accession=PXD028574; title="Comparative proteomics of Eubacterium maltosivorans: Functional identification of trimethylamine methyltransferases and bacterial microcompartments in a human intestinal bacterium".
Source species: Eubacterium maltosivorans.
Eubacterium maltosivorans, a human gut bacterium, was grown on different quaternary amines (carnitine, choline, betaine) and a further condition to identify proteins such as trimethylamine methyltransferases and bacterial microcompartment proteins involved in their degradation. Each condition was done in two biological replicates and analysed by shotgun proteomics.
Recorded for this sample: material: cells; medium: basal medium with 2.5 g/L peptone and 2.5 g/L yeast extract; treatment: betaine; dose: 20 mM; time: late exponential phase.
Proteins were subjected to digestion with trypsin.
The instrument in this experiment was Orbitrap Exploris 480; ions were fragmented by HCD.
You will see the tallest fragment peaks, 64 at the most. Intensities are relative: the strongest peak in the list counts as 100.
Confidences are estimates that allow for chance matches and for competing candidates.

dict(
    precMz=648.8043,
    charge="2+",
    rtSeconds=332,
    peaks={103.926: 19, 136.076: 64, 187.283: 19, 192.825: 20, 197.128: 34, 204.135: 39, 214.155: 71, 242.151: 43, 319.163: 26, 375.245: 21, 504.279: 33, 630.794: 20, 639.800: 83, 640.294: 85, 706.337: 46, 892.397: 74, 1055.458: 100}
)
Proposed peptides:
1) QLYGESDGKDGK, probability 0.99
Monoisotopic mass: 1295.5994 Da
Precursor mass error: -4.1 ppm
Share of listed intensity explained: 83%
Bond coverage: 6 of 11
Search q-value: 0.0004
Protein: Glucose-6-phosphate isomerase (pgi, A0A4V1GLI7)
Protein positions: 281-292
Protein's organism: Eubacterium maltosivorans
Identified fragments: 136.08 imm. Y, 204.14 y2, 214.16 a2, 242.15 b2, 319.16 y3, 504.28 y5, 639.80 precursor-H2O^2+, 640.29 precursor-NH3^2+, 706.34 y7, 892.40 y9, 1055.46 y10